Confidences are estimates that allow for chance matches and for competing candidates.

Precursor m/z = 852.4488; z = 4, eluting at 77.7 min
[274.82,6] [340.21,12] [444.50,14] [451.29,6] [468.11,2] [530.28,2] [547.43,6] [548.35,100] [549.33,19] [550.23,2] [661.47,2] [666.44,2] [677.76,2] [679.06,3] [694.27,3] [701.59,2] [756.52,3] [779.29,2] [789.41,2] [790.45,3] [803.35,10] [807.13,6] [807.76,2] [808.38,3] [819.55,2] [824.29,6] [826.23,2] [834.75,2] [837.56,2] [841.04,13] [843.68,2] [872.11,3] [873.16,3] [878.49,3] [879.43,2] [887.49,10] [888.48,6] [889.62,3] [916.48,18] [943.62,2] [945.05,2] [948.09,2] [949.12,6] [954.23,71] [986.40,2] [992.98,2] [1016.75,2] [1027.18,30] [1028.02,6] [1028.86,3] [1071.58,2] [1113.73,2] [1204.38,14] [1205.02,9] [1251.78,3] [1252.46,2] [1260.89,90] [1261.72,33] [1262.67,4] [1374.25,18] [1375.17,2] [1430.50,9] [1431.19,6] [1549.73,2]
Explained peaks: y2 2+ 274.82; b3 340.21; y5 2+ 444.50; y2 548.35; y2 isotope 549.33; y3 661.47; b15 2+ 789.41; y4 790.45; y12 2+ 872.11; b8 878.49; b8 isotope 879.43; y5 887.49; y5 isotope 888.48; b18 2+ 949.12; y15 2+ 1016.75; b19 2+ 1027.18; b22 2+ 1204.38; b23-H2O 2+ 1251.78; b23 2+ 1260.89; b26 2+ 1430.50
Sequences that fit:
  LPEQPVDVPSEIADSSMTRPQELPELPK[TMTpro] - secure
Calculated mass: 3405.7662 Da
Bond coverage: 12 of 27
Species: Homo sapiens
Neutral mass: 3405.766 Da

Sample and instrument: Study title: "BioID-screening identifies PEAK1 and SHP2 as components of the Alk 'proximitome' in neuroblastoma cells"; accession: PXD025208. Species sampled: Homo sapiens. Sample details: strain: neuroblastoma cell line expressing inducible ALK-BirA*; material: cells; extract: streptavidin pull-down of biotinylated proteins. Peptides were generated by digestion with trypsin. Peptides were fragmented with CID and the spectra were recorded on Orbitrap Fusion Lumos. Fragment tolerance: 0.5 m/z.